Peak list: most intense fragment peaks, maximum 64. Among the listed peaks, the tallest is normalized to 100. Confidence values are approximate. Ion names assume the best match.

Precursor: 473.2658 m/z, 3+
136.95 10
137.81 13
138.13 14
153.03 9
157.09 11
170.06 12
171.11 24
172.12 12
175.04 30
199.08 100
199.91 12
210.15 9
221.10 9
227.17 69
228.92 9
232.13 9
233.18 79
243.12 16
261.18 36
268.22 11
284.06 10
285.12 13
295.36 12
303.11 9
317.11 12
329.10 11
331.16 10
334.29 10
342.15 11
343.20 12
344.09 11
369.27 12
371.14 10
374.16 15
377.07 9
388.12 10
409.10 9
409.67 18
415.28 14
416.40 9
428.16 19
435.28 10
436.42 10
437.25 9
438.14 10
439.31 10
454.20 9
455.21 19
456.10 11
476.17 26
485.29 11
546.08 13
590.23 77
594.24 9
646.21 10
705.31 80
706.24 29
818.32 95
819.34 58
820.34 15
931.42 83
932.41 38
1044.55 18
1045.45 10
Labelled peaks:
  175.04 y1
  590.23 y4
  705.31 y5
  818.32 y6
  409.67 y6++
  931.42 y7
  1044.55 y8
  261.18 b2
  374.16 b3
  243.12 b2-H2O
  233.18 a2
  706.24 y5 isotope
  819.34 y6 isotope
  932.41 y7 isotope
  1045.45 y8 isotope
Match: FLLLLLDDYHR 0.99
PTMs: none
Formula: C68H104N16O17
Calculated monoisotopic mass: 1416.7765 Da
Bonds covered: 7 of 10
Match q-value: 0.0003
Protein match: ORC1/DEAH AAA+ ATPase domain-containing protein (Tery_1785, Q114N0)
Position in protein: 134-144
Species: Trichodesmium erythraeum
Measured neutral mass: 1416.776 Da

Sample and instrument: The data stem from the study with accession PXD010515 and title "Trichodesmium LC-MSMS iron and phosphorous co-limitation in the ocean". The sample was obtained from Trichodesmium erythraeum IMS101. Sample conditions: strain: IMS101. The peptides come from proteins digested with trypsin. Spectrometer: Orbitrap Fusion. Fragment masses are of low resolution, good to about 0.5 m/z.